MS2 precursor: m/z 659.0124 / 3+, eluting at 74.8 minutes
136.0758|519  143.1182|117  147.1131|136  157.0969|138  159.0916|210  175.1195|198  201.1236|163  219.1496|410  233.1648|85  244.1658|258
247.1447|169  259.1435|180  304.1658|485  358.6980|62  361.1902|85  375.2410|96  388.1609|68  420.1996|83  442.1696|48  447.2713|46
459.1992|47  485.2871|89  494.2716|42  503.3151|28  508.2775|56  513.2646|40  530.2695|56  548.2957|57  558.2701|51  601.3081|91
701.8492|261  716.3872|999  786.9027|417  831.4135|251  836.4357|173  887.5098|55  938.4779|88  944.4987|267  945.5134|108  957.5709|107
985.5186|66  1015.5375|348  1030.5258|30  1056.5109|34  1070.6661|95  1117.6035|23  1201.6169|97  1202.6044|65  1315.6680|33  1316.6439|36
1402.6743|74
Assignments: y1 +R (175.1195), y3 +MN (420.1996), y4 +K (548.2957), y6 +PA (716.3872), y6^2+ (358.6980), y7 +D (831.4135), y8 +L (944.4987), y9 +A (1015.5375), y9^2+ (508.2775), y10 +W (1201.6169), y10^2+ (601.3081), y11 +N (1315.6680), y12^2+ +S (701.8492), y14^2+ +GI (786.9027), y15^2+ +V (836.4357), y17^2+ +GF (938.4779), b2 +VG (157.0969), b3 +F (304.1658), internal IS (201.1236), internal FV-28 (219.1496), internal FV (247.1447), internal GFVG (361.1902), internal SNW (388.1609), internal SNWA (459.1992), W immonium (159.0916)
Proposed sequence: VGFVGISNWALDPAKMNR
Match confidence: almost certain
Precursor mass error: +0.4 ppm
Backbone bonds with an ion: 14 of 17
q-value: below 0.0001
Organism: Mus musculus
Residues the ladder does not order: G5-I6, P13-A14, M16-N17

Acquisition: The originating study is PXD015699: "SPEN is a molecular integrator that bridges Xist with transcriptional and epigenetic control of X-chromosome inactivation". The sample was obtained from Mus musculus. Recorded for this sample: material: nuclear extract; extract: GFP-trap immunoprecipitate. Proteins were cut into peptides with trypsin. The fragmentation method was HCD, and the measurements were made on Q Exactive HF-X.